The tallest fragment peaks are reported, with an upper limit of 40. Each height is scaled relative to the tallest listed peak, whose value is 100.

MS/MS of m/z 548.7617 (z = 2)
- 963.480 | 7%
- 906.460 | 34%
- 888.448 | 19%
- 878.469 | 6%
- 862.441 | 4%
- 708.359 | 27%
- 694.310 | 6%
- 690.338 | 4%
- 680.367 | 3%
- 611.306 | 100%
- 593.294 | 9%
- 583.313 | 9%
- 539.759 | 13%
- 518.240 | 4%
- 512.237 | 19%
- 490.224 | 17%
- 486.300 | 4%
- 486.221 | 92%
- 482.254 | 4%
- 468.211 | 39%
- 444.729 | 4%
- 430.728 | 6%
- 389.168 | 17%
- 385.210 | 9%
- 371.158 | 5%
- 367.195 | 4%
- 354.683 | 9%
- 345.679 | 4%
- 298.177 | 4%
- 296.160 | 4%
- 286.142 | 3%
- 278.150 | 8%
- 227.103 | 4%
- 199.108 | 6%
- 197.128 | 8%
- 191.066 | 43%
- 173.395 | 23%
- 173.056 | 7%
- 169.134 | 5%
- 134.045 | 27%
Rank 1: VPTSPEPPTGD
Estimated confidence: 0.95
Modifications: none
Formula: C47H73N11O19
Matched intensity: 87%
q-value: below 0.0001
Protein match: Uncharacterized protein (FEAC_26810, A0A0D8FRK3)
Species: Ferrimicrobium acidiphilum
Peptide ends: one end was not made by the enzyme
Order not shown by the fragments: V1-P2, P5-E6, P8-T9
Ions assigned: y1 134.045, a2 169.134, y2-H2O 173.056, y2 191.066, b2 197.128, int. PT 199.108, int. PE 227.103, int. PPT-H2O 278.150, int. PTS 286.142, int. PPT 296.160, b3 298.177, b4-H2O 367.195, y4-H2O 371.158, b4 385.210, y4 389.168, y5-H2O 468.211, y5 486.221, int. PTSPE 512.237, parent-H2O^2+ 539.759, a6 583.313, b6-H2O 593.294, b6 611.306, a7 680.367, y7-H2O 694.310, b7 708.359, a9 878.469, b9-H2O 888.448, b9 906.460, b10 963.480

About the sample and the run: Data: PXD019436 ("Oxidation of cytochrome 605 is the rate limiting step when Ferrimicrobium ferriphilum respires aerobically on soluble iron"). Taxonomy: Ferrimicrobium acidiphilum DSM 19497. Sample details: run type: fraction series; strain: DSM 19497; material: cells; fraction: basic reverse phase fraction 02. Enzyme: trypsin. MS2 spectra: HCD, acquired on Orbitrap Fusion.